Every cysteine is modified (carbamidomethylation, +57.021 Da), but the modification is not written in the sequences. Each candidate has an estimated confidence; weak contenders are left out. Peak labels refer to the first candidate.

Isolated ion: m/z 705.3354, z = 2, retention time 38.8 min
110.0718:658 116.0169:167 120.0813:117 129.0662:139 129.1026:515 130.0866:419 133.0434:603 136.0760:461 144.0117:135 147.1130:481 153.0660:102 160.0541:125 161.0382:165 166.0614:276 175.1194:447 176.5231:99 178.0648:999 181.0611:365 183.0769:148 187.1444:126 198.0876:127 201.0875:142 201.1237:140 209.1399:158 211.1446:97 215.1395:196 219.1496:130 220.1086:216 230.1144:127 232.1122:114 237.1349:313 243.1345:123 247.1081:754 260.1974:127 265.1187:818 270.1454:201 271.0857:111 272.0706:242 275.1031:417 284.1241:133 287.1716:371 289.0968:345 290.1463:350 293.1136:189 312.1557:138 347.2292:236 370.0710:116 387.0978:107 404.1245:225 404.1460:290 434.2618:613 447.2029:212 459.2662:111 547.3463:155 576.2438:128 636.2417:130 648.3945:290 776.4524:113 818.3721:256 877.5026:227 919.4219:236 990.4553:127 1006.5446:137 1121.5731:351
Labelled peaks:
- y1, 147.1130
- y2, 260.1974
- y3, 347.2292
- y4, 434.2618
- y5, 547.3463
- y6, 648.3945
- y7, 776.4524
- y8, 877.5026
- y9, 1006.5446
- y10, 1121.5731
- b2, 289.0968
- b3, 404.1245
- y1-18, 129.1026
- y1-17, 130.0866
- b2-18, 271.0857
- b2-17, 272.0706
- b3-17, 387.0978
- a1, 133.0434
Peptide: CQDETQTISSLK
Certainty: 0.99
Also possible: -
Modifications: only the fixed ones | Chemical formula: C56H96N16O24S | Theoretical neutral mass: 1408.6504 Da | Precursor mass error: +4.1 ppm | Intensity explained: 32% | Protein's organism: Mus musculus | Neutral mass: 1408.656 Da | Residues the ladder does not order: C1-Q2

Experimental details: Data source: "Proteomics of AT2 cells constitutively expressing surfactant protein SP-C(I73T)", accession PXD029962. Organism(s): Mus musculus. AT2 cells isolated, proteins extracted by MPLEx, reduced, alkylated, trypsin digested, C18 desalted; nanoLC (70 cm C18) on Q Exactive HF-X, data-dependent HCD, label-free. Recorded for this sample: strain: C57BL/6J; material: isolated lung alveolar type 2 cells; genotype: Sftpc I73T knock-in with Emc3 deletion in AT2 cells (I73T/CreERT;Emc3 flox/flox). Cleaved with trypsin. MS/MS fragmentation: HCD.